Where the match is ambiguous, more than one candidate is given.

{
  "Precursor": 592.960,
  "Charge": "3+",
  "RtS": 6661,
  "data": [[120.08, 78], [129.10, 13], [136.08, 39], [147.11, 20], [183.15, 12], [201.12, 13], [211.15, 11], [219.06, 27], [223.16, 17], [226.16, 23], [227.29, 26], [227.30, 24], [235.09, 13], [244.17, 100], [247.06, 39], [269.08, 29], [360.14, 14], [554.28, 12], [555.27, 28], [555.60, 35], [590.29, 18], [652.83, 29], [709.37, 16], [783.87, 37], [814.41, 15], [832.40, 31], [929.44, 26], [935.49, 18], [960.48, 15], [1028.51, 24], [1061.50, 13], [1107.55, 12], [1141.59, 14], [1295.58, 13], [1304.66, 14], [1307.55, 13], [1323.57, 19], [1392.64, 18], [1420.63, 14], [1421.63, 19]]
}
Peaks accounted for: y1+ = 147.11, y2+ = 244.17, y9+ = 929.44, y10+ = 1028.51, y11+ = 1141.59, y12+ = 1304.66, y12++ = 652.83, y13++ = 709.37, y14++ = 783.87, y15++ = 832.40, y15+++ = 555.27, b2+ = 211.15, b3+ = 360.14, b13+ = 1420.63, y1-H2O+ = 129.10, y2-H2O+ = 226.16, a2+ = 183.15, a13+ = 1392.64, internal PC(+45.99)-CO = 219.06, internal PC(+45.99) = 247.06, immonium Y = 136.08, y15+++ 13C = 555.60, b13+ 13C = 1421.63
Leading candidate: LPC(+45.99)IYLVDSGGAYLPK + a sodium ion in place of a proton (+21.982 Da) (site open) (90%)

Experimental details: The biological material was derived from Arabidopsis thaliana. Sample details: strain: Col-0; material: seedlings, 7-day-old; extract: streptavidin pull-down of biotinylated proteins, on-bead trypsin digest. The proteins underwent trypsin digestion. How were the spectra acquired? On Orbitrap Exploris 480, using HCD.